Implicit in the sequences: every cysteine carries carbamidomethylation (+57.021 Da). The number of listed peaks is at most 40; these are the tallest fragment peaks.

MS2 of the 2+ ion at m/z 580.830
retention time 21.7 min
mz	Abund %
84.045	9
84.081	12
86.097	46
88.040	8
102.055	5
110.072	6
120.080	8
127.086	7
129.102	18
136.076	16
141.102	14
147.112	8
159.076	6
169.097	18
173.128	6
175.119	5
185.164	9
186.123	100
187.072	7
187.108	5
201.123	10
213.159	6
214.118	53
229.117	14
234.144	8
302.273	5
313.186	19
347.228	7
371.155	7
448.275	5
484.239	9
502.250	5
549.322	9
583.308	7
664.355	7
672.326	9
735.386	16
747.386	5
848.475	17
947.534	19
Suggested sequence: NVVLADTTISK (confident)
Mods: none
Intensity explained: 72%
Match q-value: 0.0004
From protein: Protein DJ-1 (PF3D7_0627500, C6KTB1)
Location: 51-61
Species: Plasmodium falciparum
Fragment matches:
186.123,a2
214.118,b2
86.097,imm(L/I)
947.534,y9
313.186,b3
129.102,y1-H2O
848.475,y8
735.386,y7
84.081,imm(K-NH3)
201.123,internal IS
549.322,y5
185.164,internal VL-CO
88.040,imm(D)
234.144,y2
147.112,y1
664.355,y6
187.072,internal AD
347.228,y3
159.076,internal AD-CO
173.128,internal IS-CO
213.159,internal VL
448.275,y4

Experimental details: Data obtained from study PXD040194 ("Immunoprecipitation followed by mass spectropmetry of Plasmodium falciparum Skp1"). The biological material was derived from Plasmodium falciparum 3D7. Digestion: trypsin. Instrument used: Q Exactive HF. Fragmentation used: HCD.